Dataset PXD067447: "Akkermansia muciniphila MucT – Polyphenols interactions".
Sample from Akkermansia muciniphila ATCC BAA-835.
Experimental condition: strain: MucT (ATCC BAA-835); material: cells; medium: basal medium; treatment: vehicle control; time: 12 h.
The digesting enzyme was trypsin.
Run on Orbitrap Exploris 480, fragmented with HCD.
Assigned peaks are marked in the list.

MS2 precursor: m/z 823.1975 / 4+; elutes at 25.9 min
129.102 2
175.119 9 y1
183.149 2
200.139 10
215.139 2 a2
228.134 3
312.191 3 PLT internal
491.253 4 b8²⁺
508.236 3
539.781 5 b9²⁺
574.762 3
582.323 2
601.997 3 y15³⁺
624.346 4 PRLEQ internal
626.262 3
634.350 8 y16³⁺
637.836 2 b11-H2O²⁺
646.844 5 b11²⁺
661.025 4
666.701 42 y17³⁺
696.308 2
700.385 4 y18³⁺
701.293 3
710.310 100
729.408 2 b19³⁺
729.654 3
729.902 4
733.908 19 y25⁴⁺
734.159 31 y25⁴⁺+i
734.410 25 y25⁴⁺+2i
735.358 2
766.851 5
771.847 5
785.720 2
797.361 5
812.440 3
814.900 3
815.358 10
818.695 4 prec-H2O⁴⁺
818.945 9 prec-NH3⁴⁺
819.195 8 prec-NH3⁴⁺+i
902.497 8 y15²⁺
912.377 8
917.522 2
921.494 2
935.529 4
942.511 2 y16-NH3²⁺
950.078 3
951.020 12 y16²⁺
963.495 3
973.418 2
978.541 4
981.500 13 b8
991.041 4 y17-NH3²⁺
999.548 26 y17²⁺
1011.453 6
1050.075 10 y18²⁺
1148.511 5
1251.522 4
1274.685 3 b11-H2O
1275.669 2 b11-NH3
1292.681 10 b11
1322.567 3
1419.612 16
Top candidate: ELDPRLEQPLTPPPHIVRPLTEEETARR (confidence 0.90)
PTMs: none | Formula: C144H237N43O45 | Theoretical neutral mass: 3288.7579 Da | Error: +0.9 ppm | Matched intensity: 53% | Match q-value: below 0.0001 | Protein: Organic solvent tolerance-like N-terminal domain-containing protein (Amuc_0678, B2UPY0) | Species: Akkermansia muciniphila | Observed mass: 3288.761 Da
Likely also present: NLPACHVDTGMGFER, 2+, precursor 823.88. Ions: b2 228.134, b7 735.358, y7 797.361, y9 1011.453, y10 1148.511, y11 1251.522, y12 1322.567, y13 1419.612